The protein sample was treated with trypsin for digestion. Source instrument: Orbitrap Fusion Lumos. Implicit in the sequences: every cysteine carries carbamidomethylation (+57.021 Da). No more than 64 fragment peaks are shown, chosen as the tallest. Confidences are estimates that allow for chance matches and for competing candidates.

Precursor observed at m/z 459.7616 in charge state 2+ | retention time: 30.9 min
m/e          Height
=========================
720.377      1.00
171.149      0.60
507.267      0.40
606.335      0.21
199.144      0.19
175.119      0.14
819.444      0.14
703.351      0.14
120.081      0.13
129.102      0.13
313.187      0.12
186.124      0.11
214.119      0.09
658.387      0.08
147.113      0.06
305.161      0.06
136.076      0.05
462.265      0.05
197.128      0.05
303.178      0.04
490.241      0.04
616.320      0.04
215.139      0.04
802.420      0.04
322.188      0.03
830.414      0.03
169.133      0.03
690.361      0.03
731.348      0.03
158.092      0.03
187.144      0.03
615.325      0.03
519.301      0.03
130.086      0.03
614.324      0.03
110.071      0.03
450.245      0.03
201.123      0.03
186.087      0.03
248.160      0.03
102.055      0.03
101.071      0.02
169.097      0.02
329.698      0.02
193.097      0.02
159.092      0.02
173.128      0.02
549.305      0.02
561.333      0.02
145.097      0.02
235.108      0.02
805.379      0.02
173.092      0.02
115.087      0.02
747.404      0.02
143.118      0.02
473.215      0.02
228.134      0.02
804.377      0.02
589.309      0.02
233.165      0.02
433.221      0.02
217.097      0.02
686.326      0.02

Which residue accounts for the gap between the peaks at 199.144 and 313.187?
A residue mass of 114.043, that of asparagine (N), matches the observed gap of 114.043.

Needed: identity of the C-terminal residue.
The residue is arginine (R).

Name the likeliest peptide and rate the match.
VVNVGQFR - 99%

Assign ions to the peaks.
mz,ion
101.07,imm(Q)
120.08,imm(F)
158.09,y(1)-NH3
171.15,a(2)
175.12,y(1)
186.09,internal-GQ
186.12,internal-VN-CO
199.14,b(2)
214.12,internal-VN
305.16,y(2)-NH3
313.19,b(3)
322.19,y(2)
433.22,y(3)-NH3
450.25,y(3)
490.24,y(4)-NH3
507.27,y(4)
589.31,y(5)-NH3
606.34,y(5)
703.35,y(6)-NH3
720.38,y(6)
802.42,y(7)-NH3
819.44,y(7)

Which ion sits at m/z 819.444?
The peak at m/z 819.444 belongs to y(7), i.e. the last 7 residues (VNVGQFR), charge 1+.